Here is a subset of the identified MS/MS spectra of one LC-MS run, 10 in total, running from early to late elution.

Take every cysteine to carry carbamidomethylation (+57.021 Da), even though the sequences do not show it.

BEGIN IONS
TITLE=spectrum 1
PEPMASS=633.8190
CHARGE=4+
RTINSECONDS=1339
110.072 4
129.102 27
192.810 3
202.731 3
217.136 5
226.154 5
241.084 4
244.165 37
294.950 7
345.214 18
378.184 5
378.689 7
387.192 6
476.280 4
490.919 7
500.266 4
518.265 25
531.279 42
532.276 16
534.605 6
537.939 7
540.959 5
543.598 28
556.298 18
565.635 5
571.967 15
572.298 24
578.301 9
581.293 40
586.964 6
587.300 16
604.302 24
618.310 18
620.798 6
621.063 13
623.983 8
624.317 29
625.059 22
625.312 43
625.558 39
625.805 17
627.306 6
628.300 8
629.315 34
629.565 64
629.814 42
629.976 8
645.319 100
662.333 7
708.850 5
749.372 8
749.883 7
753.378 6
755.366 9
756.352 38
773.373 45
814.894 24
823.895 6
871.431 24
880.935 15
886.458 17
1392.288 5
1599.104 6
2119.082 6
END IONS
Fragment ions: 129.102 y1-H2O; 226.154 y2-H2O; 241.084 b2-H2O; 244.165 y2; 345.214 y3; 378.184 b6-H2O++; 387.192 b3; 531.279 y5; 587.300 b14+++; 627.306 b5-NH3; 628.300 y6-NH3; 629.315 precursor-H2O++++; 629.565 precursor-NH3++++; 629.814 precursor-NH3++++ iso1; 629.976 b15+++; 645.319 y6; 708.850 b11++; 749.372 b12-H2O++; 755.366 b6-H2O; 756.352 b6-NH3; 773.373 b6; 814.894 b13-H2O++; 823.895 b13++; 871.431 b14-H2O++; 886.458 y8
Best hit: EEKKEEEEKKEVMLQNGETPK (90%)
Precursor error: +1.7 ppm; Intensity explained: 54%; Protein: Chromodomain-helicase-DNA-binding protein 4 (CHD4, Q14839)

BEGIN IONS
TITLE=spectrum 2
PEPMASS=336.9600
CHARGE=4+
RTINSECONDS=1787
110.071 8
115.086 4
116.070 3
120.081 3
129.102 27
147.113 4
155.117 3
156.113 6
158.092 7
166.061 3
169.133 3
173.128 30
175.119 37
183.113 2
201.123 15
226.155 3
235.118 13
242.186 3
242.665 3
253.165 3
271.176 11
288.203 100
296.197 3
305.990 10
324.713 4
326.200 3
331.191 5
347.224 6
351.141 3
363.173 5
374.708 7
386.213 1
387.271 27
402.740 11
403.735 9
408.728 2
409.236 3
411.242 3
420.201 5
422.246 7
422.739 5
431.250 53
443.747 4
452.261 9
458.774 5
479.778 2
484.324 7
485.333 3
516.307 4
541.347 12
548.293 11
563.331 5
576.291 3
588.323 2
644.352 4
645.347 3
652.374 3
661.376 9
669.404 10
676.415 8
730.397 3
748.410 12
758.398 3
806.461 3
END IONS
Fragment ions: 110.071 imm(H); 158.092 y1-NH3; 173.128 a2; 175.119 y1; 183.113 b2-H2O; 201.123 b2; 226.155 int. KP; 235.118 int. PH; 242.186 int. LK; 242.665 y4++; 271.176 y5++; 288.203 y2; 296.197 b3-H2O; 387.271 y3; 402.740 b7++; 403.735 y7++; 411.242 y11+++; 420.201 int. PHQG; 422.246 b8-H2O++; 422.739 b8-NH3++; 431.250 b8++; 443.747 y8-NH3++; 452.261 y8++; 479.778 b9++; 484.324 y4; 516.307 y9++; 541.347 y5; 652.374 y6-NH3; 669.404 y6; 676.415 b6; 806.461 y7
Best hit: LSLKPHQGPVLR (99%)
Precursor error: +5.3 ppm; Intensity explained: 71%; Protein: PHD finger protein 12 (PHF12, Q96QT6)

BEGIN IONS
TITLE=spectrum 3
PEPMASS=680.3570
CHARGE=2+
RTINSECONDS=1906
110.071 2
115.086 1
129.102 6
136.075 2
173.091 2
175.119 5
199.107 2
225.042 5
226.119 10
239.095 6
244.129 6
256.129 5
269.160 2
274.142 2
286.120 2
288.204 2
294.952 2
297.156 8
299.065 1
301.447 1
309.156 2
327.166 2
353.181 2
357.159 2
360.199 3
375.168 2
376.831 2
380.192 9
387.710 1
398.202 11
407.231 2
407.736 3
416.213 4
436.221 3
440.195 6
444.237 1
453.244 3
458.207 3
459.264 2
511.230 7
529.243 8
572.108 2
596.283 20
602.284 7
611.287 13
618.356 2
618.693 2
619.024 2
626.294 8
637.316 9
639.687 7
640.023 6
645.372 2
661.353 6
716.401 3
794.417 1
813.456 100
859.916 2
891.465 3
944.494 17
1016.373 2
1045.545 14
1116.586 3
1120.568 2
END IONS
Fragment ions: 115.086 a2; 173.091 int. AT; 175.119 y1; 226.119 b3-H2O; 244.129 b3; 256.129 int. PAS; 274.142 int. TAT; 297.156 b4-H2O; 360.199 y3; 398.202 b5-H2O; 407.231 y8++; 416.213 b5; 459.264 y4; 529.243 b6-H2O; 626.294 b7-H2O; 645.372 y6; 716.401 y7; 813.456 y8; 944.494 y9; 1045.545 y10; 1116.586 y11
Best hit: AATATMPASVVGQR (99%)
Precursor error: +1.3 ppm; Intensity explained: 57%; Protein: PHD finger protein 21A (PHF21A, Q96BD5)

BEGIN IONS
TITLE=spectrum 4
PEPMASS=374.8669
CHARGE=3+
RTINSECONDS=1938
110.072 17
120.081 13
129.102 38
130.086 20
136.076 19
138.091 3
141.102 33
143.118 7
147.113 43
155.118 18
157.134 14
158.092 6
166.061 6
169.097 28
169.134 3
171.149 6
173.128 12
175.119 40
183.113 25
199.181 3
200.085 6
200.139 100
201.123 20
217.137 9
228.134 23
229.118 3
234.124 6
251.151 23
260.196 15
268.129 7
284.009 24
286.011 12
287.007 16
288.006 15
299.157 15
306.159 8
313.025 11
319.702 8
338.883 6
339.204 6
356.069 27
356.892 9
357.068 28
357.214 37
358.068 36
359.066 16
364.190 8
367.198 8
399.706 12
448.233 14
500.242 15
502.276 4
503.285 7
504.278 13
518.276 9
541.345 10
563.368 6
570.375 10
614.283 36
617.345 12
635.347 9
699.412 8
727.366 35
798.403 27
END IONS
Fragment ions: 110.072 imm(H); 158.092 y1-NH3; 175.119 y1; 200.139 a2; 228.134 b2; 299.157 y8+++; 306.159 y2; 364.190 y6++; 399.706 y7++; 448.233 y8++; 500.242 y4; 614.283 y5; 727.366 y6; 798.403 y7
Best hit: NLPALNGHMR (99%)
Precursor error: +2.2 ppm; Intensity explained: 33%; Protein: Transcriptional-regulating factor 1 (TRERF1, Q96PN7)

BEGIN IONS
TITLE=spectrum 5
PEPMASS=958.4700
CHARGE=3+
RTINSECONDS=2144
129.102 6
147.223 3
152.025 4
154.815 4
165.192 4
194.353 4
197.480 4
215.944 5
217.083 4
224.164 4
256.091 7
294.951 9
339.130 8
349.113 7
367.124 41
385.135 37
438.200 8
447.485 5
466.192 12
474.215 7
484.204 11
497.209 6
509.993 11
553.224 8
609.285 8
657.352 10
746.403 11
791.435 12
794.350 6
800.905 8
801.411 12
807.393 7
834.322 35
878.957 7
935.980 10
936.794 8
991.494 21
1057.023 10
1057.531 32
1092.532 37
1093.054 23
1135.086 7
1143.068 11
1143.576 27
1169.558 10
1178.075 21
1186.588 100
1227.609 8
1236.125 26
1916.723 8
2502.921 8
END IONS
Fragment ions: 129.102 y1-H2O; 217.083 a2; 385.135 b4-H2O; 484.204 b5-H2O; 746.403 y6; 800.905 y15++; 801.411 y15++ iso1; 878.957 y17++; 935.980 y18++; 991.494 y19-NH3++; 1057.023 y20++; 1092.532 y21++; 1143.068 y22++; 1143.576 y22++ iso1; 1178.075 y23-NH3++; 1186.588 y23++; 1227.609 y24-NH3++; 1236.125 y24++
Best hit: EDGTVSTANQNGVSSNGPGEILNKEEVK (90%)
Precursor error: +6.8 ppm; Intensity explained: 52%; Protein: Mesoderm induction early response protein 1 (MIER1, Q8N108)

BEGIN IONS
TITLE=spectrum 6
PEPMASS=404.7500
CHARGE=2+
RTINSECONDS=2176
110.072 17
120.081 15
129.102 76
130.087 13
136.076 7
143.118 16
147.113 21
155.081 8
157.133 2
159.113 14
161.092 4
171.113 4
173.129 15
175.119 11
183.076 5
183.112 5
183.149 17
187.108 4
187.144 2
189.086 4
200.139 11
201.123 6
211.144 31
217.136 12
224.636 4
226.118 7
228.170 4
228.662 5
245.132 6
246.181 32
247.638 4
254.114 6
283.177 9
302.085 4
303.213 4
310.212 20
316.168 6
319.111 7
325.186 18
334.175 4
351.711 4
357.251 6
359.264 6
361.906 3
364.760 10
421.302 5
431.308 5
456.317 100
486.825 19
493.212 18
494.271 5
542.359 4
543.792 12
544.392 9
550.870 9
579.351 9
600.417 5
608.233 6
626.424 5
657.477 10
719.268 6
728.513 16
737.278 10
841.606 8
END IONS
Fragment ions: 129.102 y1-H2O; 130.087 y1-NH3; 147.113 y1; 155.081 a2; 183.076 b2; 226.118 a3; 228.170 y2-H2O; 228.662 y4++; 246.181 y2; 254.114 b3; 310.212 int. VPL; 359.264 y3; 456.317 y4; 626.424 y6
Best hit: [Gln->pyro-Glu]-QAAVPLVK (99%)
Precursor error: +0.0 ppm; Intensity explained: 41%; Protein: Genetic suppressor element 1 (GSE1, Q14687)

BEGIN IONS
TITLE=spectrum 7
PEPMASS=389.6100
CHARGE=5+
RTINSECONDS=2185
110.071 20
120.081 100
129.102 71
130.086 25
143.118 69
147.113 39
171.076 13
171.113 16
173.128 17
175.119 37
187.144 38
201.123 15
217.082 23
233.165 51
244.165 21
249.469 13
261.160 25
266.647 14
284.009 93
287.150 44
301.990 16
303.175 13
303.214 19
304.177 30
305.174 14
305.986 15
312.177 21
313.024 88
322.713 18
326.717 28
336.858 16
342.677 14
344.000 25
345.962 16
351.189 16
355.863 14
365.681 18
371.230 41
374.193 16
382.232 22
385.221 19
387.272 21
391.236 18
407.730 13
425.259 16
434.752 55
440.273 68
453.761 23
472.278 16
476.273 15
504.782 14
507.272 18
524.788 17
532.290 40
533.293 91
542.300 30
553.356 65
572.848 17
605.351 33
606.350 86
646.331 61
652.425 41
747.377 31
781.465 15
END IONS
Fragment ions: 110.071 imm(H); 120.081 imm(F); 129.102 y1-H2O; 130.086 y1-NH3; 143.118 int. LG-CO; 147.113 y1; 171.113 int. LG; 217.082 int. SE; 261.160 y6+++; 266.647 b4++; 287.150 b2-NH3; 303.214 y2; 304.177 b2; 326.717 y5++; 365.681 b6-NH3++; 374.193 b6++; 382.232 y6-H2O++; 385.221 int. RLD; 391.236 y6++; 434.752 y7++; 440.273 y3; 476.273 y8-H2O++; 504.782 y9-H2O++; 532.290 b4; 533.293 y10-H2O++; 542.300 y10++; 553.356 y4; 646.331 b5; 652.425 y5; 747.377 b6; 781.465 y6
Best hit: FRLDNTLGGTSEVIHRK at M+1 (90%)
Intensity explained: 56%; Protein: Paired amphipathic helix protein Sin3a (SIN3A, Q96ST3)

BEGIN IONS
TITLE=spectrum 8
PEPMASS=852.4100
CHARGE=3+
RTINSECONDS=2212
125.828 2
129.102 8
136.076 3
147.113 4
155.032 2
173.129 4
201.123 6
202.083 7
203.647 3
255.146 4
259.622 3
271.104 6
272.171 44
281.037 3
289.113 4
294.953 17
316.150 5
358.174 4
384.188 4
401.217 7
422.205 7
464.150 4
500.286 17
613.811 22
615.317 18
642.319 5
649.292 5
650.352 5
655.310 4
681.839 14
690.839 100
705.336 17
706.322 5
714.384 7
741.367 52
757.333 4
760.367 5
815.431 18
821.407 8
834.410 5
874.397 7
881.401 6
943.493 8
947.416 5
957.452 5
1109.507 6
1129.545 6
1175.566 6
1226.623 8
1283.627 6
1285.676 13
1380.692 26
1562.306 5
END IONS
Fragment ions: 173.129 int. SI-CO; 201.123 int. SI; 202.083 b2; 255.146 y2-NH3; 271.104 b3-H2O; 272.171 y2; 289.113 b3; 316.150 int. SID; 358.174 int. GSNV; 384.188 b4-H2O; 401.217 y3; 500.286 y4; 613.811 y11++; 615.317 y5; 642.319 y12++; 681.839 y13-H2O++; 690.839 y13++; 714.384 y6; 741.367 y14++; 815.431 y7; 874.397 b9; 943.493 y8; 1129.545 y10; 1175.566 b12; 1226.623 y11; 1283.627 y12; 1380.692 y13
Best hit: SNSIDGSNVTVTPGPGEQTVDVEPR (99%)
Precursor error: -2.6 ppm; Intensity explained: 73%; Protein: Transcriptional-regulating factor 1 (TRERF1, Q96PN7)

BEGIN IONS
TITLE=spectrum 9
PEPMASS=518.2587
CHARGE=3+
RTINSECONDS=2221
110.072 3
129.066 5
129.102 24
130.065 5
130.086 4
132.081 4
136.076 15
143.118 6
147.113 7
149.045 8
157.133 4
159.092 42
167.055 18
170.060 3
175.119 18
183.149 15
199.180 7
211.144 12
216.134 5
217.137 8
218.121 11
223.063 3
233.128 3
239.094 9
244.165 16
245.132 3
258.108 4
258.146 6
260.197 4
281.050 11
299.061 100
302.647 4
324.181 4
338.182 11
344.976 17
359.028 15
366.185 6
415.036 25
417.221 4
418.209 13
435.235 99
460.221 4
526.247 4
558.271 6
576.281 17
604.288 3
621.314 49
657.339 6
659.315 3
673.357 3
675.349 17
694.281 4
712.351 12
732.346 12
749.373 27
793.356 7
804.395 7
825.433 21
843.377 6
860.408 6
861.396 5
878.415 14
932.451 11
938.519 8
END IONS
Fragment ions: 136.076 imm(Y); 159.092 imm(W); 175.119 y1; 216.134 b2; 218.121 y3++; 258.108 int. EQ; 258.146 int. TGV; 302.647 y4-NH3++; 338.182 y2; 417.221 y3-H2O; 418.209 b4; 435.235 y3; 558.271 b6-H2O; 576.281 b6; 604.288 y4-NH3; 621.314 y4; 657.339 b7-H2O; 675.349 b7; 732.346 y5-NH3; 749.373 y5; 804.395 b8; 860.408 y6-H2O; 861.396 y6-NH3; 878.415 y6; 932.451 b9
Best hit: SKAMTGVEQWPYR (99%)
Precursor error: +2.5 ppm; Intensity explained: 49%; Protein: T-complex protein 1 subunit gamma (CCT3, P49368)

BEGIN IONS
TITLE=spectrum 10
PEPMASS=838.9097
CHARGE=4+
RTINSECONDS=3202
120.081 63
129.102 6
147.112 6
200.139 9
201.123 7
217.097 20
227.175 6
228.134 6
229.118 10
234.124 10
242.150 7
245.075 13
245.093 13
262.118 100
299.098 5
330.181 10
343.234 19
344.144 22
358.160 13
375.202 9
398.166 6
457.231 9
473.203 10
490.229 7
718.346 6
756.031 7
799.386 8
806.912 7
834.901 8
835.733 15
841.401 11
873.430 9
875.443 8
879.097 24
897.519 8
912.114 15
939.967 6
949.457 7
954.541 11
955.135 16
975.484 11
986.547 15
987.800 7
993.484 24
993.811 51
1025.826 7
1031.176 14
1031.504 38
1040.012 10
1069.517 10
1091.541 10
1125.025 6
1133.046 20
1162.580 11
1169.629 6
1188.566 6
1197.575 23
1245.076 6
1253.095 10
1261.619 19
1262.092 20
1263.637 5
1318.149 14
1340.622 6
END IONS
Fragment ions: 120.081 imm(F); 129.102 y1-H2O; 147.112 y1; 200.139 int. NI-CO; 201.123 int. ID-CO; 228.134 int. NI; 229.118 int. ID; 234.124 a2; 242.150 int. LQ; 245.075 int. DE; 245.093 b2-NH3; 262.118 b2; 343.234 y3; 344.144 int. DEV; 358.160 int. IDE; 375.202 b3; 457.231 int. IDEV; 473.203 b4-NH3; 490.229 b4; 718.346 b6; 806.912 y15++; 841.401 y22+++; 875.443 y16++; 879.097 y23+++; 897.519 y8; 912.114 y24+++; 939.967 y17++; 954.541 y9; 955.135 y25+++; 975.484 y18++; 993.484 y26+++; 993.811 y26+++ iso1; 1031.176 y27+++; 1031.504 y19-NH3++; 1040.012 y19++; 1069.517 b28+++; 1133.046 y20++; 1169.629 y11; 1188.566 y21-H2O++; 1197.575 y21++; 1253.095 y22-NH3++; 1261.619 y22++; 1318.149 y23++
Best hit: FNIDEVLQEWEAEHGKEETNGPSNQKPVK (99%)
Precursor error: +2.7 ppm; Intensity explained: 78%; Protein: REST corepressor 1 (RCOR1, Q9UKL0)

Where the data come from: Organism: Homo sapiens. Cleaved with trypsin. The data were collected using HCD fragmentation.